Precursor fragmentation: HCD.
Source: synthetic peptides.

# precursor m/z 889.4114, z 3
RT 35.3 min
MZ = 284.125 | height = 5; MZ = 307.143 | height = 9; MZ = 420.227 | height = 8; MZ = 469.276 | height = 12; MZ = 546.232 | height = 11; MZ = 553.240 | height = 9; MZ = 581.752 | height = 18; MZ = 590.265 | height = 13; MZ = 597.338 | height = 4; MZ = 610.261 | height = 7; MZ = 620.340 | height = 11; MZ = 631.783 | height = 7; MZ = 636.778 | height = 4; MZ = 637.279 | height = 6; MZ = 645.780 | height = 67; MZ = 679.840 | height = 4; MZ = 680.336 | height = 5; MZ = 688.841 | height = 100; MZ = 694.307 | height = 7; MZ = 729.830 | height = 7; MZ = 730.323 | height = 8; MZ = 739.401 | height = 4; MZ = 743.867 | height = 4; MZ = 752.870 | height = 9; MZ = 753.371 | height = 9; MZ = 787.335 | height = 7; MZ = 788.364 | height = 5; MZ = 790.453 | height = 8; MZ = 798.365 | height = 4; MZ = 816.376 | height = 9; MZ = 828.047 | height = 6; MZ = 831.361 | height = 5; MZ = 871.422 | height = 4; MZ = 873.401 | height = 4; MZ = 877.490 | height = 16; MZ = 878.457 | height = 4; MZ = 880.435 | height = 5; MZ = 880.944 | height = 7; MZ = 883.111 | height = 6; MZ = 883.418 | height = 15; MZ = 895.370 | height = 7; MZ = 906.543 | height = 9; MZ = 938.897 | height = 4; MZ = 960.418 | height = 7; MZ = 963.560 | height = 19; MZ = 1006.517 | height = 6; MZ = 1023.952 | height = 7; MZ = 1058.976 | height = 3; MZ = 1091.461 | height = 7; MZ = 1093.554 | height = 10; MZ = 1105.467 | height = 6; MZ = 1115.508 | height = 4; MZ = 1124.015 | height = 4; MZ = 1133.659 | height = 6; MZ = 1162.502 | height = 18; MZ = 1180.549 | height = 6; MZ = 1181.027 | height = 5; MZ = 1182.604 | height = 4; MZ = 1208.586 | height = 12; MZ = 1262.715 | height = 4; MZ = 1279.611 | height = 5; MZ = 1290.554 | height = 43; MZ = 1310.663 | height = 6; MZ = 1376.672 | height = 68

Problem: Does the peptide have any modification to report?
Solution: Yep: carbamidomethylation on C26.

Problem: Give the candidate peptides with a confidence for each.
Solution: GGAPPHAGEGEMAQPADSESGLSLLC(cam)K [secure]

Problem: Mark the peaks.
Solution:
  284.13 int. PAD
  307.14 y2
  420.23 y3
  546.23 b12++
  581.75 b13++
  620.34 y5
  636.78 b14-H2O++
  637.28 b14-H2O++ isotope
  645.78 b14++
  679.84 y13-H2O++
  680.34 y13-NH3++
  688.84 y13++
  694.31 b15++
  729.83 b16++
  743.87 y14-H2O++
  752.87 y14++
  753.37 y14++ isotope
  787.34 b17++
  790.45 y7
  877.49 y8
  883.42 parent-H2O+++
  895.37 b19++
  938.90 b20++
  960.42 b11
  1006.52 y9
  1023.95 b22++
  1091.46 b12
  1093.55 y10
  1115.51 b24-NH3++
  1124.02 b24++
  1162.50 b13
  1180.55 b25++
  1208.59 y11
  1279.61 y12
  1290.55 b14
  1376.67 y13